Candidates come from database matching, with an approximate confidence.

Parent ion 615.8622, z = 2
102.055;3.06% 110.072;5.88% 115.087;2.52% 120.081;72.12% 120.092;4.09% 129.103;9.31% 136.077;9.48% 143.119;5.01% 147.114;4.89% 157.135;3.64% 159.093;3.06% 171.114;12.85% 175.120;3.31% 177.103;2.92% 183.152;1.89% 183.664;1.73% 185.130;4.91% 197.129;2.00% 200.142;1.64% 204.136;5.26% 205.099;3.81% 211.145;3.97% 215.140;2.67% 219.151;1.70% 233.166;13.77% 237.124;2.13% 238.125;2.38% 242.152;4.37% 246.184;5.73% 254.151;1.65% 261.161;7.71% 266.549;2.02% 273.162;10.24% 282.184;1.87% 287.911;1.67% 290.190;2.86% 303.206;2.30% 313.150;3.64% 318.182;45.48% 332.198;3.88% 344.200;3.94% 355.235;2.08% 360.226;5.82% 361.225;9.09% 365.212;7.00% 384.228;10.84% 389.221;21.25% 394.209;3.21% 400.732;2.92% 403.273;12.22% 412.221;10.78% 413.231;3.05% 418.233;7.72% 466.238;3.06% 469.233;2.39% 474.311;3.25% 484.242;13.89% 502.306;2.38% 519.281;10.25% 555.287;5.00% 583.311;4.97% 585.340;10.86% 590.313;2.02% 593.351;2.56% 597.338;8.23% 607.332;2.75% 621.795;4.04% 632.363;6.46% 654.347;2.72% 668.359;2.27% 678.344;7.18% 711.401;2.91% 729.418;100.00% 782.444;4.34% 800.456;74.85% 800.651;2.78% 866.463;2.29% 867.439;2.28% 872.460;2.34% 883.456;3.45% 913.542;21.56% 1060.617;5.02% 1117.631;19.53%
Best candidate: IGFIAPLTGDVK, firm
Formula: C58H95N13O16
Calculated mass: 1229.7020 Da
Measured neutral mass: 1229.710 Da
Order not shown by the fragments: G9-D10
Ions assigned: 147.114 is y1 | 246.184 is y2 | 418.233 is y4 | 519.281 is y5 | 632.363 is y6 | 729.418 is y7 | 365.212 is y7(2+) | 800.456 is y8 | 400.732 is y8(2+) | 913.542 is y9 | 1060.617 is y10 | 1117.631 is y11 | 171.114 is b2 | 318.182 is b3 | 502.306 is b5 | 129.103 is y1-18 | 711.401 is y7-18 | 782.444 is y8-18 | 143.119 is a2 | 290.190 is a3 | 474.311 is a5 | 157.135 is internal-IA-28 | 177.103 is internal-GF-28 | 183.152 is internal-PL-28 | 185.130 is internal-IA | 197.129 is internal-LT-18 | 205.099 is internal-GF | 211.145 is internal-PL | 215.140 is internal-LT | 233.166 is internal-FI-28 | 261.161 is internal-FI | 282.184 is internal-IAP | 332.198 is internal-FIA | 389.221 is internal-GFIA | 484.242 is internal-PLTGD | 583.311 is internal-PLTGDV | 120.081 is imm(F)

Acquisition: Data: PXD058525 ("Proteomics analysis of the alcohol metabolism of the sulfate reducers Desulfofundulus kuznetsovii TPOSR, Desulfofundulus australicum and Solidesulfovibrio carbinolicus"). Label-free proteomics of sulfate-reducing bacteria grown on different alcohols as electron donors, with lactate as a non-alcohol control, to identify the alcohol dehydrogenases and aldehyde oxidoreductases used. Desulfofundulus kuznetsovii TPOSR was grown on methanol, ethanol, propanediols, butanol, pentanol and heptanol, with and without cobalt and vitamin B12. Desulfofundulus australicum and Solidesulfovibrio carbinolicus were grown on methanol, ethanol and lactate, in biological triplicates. Proteins were proteolysed with trypsin. Fragmentation was carried out by HCD, with Orbitrap Exploris 480 as the instrument.